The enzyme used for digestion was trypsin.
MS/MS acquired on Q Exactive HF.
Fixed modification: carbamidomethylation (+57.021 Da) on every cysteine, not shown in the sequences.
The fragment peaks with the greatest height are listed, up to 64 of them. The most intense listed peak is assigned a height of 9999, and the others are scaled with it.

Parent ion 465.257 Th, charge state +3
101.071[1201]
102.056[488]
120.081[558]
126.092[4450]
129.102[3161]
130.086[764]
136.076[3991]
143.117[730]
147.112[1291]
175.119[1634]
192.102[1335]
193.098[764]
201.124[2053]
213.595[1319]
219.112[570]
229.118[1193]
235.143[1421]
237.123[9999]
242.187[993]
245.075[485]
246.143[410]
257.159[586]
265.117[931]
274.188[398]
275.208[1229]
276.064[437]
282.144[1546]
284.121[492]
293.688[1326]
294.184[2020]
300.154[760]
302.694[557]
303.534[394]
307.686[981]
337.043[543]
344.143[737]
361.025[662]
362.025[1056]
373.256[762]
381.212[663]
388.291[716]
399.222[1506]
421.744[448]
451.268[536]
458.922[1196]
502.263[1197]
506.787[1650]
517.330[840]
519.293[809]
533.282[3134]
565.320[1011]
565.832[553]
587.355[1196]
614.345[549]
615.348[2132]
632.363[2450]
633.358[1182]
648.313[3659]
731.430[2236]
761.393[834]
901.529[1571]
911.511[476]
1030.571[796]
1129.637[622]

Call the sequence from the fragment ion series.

In neutral form, the 3+ precursor at m/z 465.257 has a mass of 1392.749 Da.

Reading from the C-terminal end, the y series starts at water plus a proton (19.018):
y1 147.112: +128.094 = K
y2 275.208: +128.096 = K
y3 388.291: +113.083 = L/I
y4 517.330: +129.039 = E
y5 632.363: +115.033 = D
y6 731.430: +99.067 = V
y 901.529: +170.099 = a gap that could be A + V, or G + L/I
y 1030.571: +129.042 = E
y 1129.637: +99.066 = V
From the last y ion up to MH+: 264.12 = a gap that could be T + Y

These steps get as far as [gap 264.12]VE[gap 170.099]VDELKK, leaving the gaps open. L is written for L/I.

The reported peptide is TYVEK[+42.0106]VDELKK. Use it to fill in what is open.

- TY: calculated 264.111, observed 264.12
- K[+42.0106]: calculated 170.106, observed 170.099
Its calculated mass is 1392.750 Da, and the precursor gives 1392.749.

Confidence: near certain
What each peak is: immonium E 102.056, immonium K(ac)-NH3 126.092, y1-H2O 129.102, y1-NH3 130.086, immonium Y 136.076, immonium K(ac) 143.117, y1 147.112, a2 237.123, b2 265.117, y2 275.208, int(VDE) 344.143, int(VEK[+42.0106]-H2O) 381.212, y3 388.291, int(VEK[+42.0106]) 399.222, y7 2+ 451.268, y8-H2O 2+ 506.787, y4 517.330, y9 2+ 565.320, y5-H2O 614.345, y5 632.363, y6 731.430, y7 901.529, y8 1030.571, y9 1129.637